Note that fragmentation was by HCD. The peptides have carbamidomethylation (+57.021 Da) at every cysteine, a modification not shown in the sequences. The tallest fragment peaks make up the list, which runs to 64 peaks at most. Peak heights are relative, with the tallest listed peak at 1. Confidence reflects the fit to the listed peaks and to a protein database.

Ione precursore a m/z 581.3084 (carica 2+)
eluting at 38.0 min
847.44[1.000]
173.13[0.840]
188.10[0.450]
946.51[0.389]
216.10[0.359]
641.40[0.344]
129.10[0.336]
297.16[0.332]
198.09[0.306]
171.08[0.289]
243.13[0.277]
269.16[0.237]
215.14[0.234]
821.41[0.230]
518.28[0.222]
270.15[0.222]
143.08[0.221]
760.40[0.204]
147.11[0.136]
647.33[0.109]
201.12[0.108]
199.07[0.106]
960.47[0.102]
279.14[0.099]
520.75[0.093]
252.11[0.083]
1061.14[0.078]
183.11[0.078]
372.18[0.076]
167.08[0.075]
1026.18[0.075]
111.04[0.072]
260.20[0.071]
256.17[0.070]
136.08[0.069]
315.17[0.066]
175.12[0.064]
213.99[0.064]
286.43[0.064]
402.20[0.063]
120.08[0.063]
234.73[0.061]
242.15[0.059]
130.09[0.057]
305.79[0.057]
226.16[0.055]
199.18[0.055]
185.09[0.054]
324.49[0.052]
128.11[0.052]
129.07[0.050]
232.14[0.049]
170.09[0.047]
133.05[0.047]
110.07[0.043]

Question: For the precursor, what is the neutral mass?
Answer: From (m/z − 1.00728) × 2 we get 1160.602 Da.

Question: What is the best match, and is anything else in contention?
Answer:
1. NTVSLEEELK	very likely

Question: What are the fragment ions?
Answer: 147.11 (y_1), 260.20 (y_2), 518.28 (y_4), 647.33 (y_5), 760.40 (y_6), 847.44 (y_7), 946.51 (y_8), 216.10 (b_2), 315.17 (b_3), 402.20 (b_4), 129.10 (y_1-H2O), 130.09 (y_1-NH3), 198.09 (b_2-H2O), 199.07 (b_2-NH3), 297.16 (b_3-H2O), 188.10 (a_2), 173.13 (internal-TV-CO), 183.11 (internal-TV-H2O), 201.12 (internal-TV), 215.14 (internal-LE-CO), 243.13 (internal-LE), 372.18 (internal-LEE)

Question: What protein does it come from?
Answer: Protein Hook homolog 1 (HOOK1, Q9UJC3), residues 353 to 362.

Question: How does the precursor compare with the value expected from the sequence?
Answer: The mass error is +8.4 ppm, as the calculated m/z is 581.3035.

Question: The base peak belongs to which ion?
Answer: Ion: y_7. m/z: 847.44. Corresponds to the last 7 residues (SLEEELK), charge 1+.

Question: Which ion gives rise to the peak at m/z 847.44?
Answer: The peak at m/z 847.44 comes from y_7, that is, the last 7 residues (SLEEELK), charge 1+.